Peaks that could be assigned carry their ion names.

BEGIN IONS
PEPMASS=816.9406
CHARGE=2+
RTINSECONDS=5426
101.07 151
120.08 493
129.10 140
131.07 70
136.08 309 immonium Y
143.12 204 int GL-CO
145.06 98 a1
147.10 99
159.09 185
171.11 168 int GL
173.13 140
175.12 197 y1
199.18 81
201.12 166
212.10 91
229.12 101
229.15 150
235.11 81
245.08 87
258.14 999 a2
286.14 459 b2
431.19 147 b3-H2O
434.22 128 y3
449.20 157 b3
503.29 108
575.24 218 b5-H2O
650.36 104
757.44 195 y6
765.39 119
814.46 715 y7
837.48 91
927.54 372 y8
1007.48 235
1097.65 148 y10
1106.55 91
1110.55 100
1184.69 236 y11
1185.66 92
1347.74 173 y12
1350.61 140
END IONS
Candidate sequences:
1. D[Carbamidomethyl]LYSGLIGPLIVC[Carbamidomethyl]R (0.40)
2. [Carbamidomethyl]-DLYSGLIGPLIVC[Carbamidomethyl]R (0.35)
3. another sequence or form (0.25)
The fragments leave the site open.

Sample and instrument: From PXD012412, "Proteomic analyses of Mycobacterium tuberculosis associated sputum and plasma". Species in the dataset: Mycobacterium tuberculosis and Homo sapiens. Conditions of this sample: extract: FASP tryptic digest. The digestion used trypsin. Setup: Q Exactive, HCD.